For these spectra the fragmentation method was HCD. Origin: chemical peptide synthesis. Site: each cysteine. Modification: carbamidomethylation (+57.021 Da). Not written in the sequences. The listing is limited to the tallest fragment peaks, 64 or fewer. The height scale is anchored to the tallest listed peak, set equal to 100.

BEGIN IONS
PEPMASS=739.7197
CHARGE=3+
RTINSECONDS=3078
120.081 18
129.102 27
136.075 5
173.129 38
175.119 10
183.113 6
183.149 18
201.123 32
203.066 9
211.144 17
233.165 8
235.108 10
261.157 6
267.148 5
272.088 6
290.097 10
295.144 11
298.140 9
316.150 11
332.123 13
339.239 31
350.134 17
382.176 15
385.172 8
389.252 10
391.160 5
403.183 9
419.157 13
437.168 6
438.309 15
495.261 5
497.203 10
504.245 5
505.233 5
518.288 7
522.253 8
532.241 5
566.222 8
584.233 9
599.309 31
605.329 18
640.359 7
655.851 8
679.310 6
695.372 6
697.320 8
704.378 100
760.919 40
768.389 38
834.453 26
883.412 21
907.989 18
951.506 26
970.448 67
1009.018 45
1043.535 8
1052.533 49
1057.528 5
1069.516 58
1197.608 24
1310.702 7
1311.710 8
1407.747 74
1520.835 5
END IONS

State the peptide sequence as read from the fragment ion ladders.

Precursor record: m/z 739.7197 | charge 3+ | neutral mass 2216.137 Da.

For the y series, read from the C-terminus and start from water plus a proton (19.018):
y1 175.119: +156.101 = R
y3 389.252: +214.133 = maybe L/I + T; order not shown
y4 518.288: +129.036 = E
y5 605.329: +87.041 = S
y6 768.389: +163.060 = Y
y7 883.412: +115.023 = D
y8 970.448: +87.036 = S
y9 1069.516: +99.068 = V
y10 1197.608: +128.092 = K
y11 1310.702: +113.094 = L/I
y12 1407.747: +97.045 = P
y13 1520.835: +113.088 = L/I
Gap from the last y ion to MH+: 696.31 = a gap of unknown composition

b-ion series, N-terminus onward, starting at 1.007 (a proton):
b2 201.123: +200.116 = maybe L/I + S, or T + V; order not shown
b3 316.150: +115.027 = D
b4 403.183: +87.033 = S
b6 697.320: +294.137 = tentatively F + F

From these steps alone: {200.116}DS{294.137}LPLKVSDYSE{214.133}R. Each L may be isoleucine.

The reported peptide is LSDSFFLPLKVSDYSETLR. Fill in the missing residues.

The gap of 200.116 is LS, calculated 200.116.
The gap of 294.137 is FF, calculated 294.137.
The gap of 214.133 is TL, calculated 214.132.
Total: 2216.136 Da calculated, 2216.137 Da from the precursor.

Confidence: firm, 99%
Fragment assignments: 175.119 -> y1 | 389.252 -> y3 | 518.288 -> y4 | 605.329 -> y5 | 768.389 -> y6 | 883.412 -> y7 | 970.448 -> y8 | 1069.516 -> y9 | 1197.608 -> y10 | 599.309 -> y10²⁺ | 1310.702 -> y11 | 655.851 -> y11²⁺ | 1407.747 -> y12 | 704.378 -> y12²⁺ | 1520.835 -> y13 | 760.919 -> y13²⁺ | 834.453 -> y14²⁺ | 907.989 -> y15²⁺ | 951.506 -> y16²⁺ | 1009.018 -> y17²⁺ | 1052.533 -> y18²⁺ | 201.123 -> b2 | 316.150 -> b3 | 403.183 -> b4 | 697.320 -> b6 | 695.372 -> y12-H2O²⁺ | 1043.535 -> y18-H2O²⁺ | 183.113 -> b2-H2O | 298.140 -> b3-H2O | 385.172 -> b4-H2O | 532.241 -> b5-H2O | 679.310 -> b6-H2O | 173.129 -> a2 | 183.149 -> LP-CO internal | 203.066 -> SD internal | 211.144 -> LP internal | 235.108 -> SF internal | 267.148 -> FF-CO internal | 272.088 -> SDS-H2O internal | 290.097 -> SDS internal | 295.144 -> FF internal | 332.123 -> DSF-H2O internal | 339.239 -> PLK internal | 350.134 -> DSF internal | 382.176 -> SFF internal | 437.168 -> SDSF internal | 438.309 -> PLKV internal | 495.261 -> SFFL internal | 497.203 -> DSFF internal | 120.081 -> F immonium | 136.075 -> Y immonium | 1311.710 -> y11 M+1